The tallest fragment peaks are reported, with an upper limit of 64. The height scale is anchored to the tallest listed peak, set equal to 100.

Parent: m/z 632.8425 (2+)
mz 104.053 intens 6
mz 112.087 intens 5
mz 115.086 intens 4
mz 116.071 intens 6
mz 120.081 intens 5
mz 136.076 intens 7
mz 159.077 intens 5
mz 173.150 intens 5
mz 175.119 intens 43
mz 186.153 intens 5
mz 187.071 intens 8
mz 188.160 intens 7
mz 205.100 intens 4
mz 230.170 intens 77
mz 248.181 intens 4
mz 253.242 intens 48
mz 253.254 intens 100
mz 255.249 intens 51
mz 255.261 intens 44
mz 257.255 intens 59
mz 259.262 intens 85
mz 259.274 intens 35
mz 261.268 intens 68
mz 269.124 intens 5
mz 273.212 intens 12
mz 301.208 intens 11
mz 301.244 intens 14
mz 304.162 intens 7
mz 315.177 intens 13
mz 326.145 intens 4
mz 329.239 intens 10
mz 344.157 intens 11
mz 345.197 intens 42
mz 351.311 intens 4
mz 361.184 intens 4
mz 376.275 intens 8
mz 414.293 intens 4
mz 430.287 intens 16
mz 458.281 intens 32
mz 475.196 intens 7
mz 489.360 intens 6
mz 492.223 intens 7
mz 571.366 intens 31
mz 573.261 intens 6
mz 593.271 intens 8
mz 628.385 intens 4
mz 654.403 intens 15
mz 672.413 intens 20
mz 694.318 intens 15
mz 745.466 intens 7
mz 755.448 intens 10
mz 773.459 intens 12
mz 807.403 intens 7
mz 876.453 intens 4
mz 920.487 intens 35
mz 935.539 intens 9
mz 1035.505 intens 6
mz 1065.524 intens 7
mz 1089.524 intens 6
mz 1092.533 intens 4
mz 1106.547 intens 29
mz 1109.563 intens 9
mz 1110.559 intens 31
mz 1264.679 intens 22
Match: (tmt)-DLLTTMGER
Confidence in the match: high, 99%
Chemical formula: C50[13C]4H94N13[15N]O18S
Error: +0.7 ppm
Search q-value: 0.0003
Protein match: Myosin regulatory light chain 12 (MGAL_10B075508, A0A8B6H870)
Position in protein: 125-133
Species: Mytilus galloprovincialis
Precursor neutral mass: 1263.670 Da
What each peak is: imm. M at 104.053; imm. R-NH3 at 112.087; y1+ at 175.119; tag ion at 230.170; y2+ at 304.162; y3-NH3+ at 344.157; b1+ at 345.197; y3+ at 361.184; a2+ at 430.287; b2+ at 458.281; y4-NH3+ at 475.196; y4+ at 492.223; b3+ at 571.366; y5+ at 593.271; b4-H2O+ at 654.403; b4+ at 672.413; y6+ at 694.318; a5+ at 745.466; b5-H2O+ at 755.448; b5+ at 773.459; y7+ at 807.403; y8+ at 920.487; precursor+ at 1264.679

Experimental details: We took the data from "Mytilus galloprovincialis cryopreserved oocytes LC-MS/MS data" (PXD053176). Organism of origin: Mytilus galloprovincialis. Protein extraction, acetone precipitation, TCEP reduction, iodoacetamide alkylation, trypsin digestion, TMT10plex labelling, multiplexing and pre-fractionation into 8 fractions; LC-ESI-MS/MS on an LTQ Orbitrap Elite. Recorded for this sample: material: oocytes; multiplexed conditions: seawater control, DMSO 1.5 M, ethylene glycol 1.5 M, each cryoprotectant with flash freezing or monitored slow freezing; fraction: 4. Digestion was done with trypsin. Measured on LTQ Orbitrap Elite.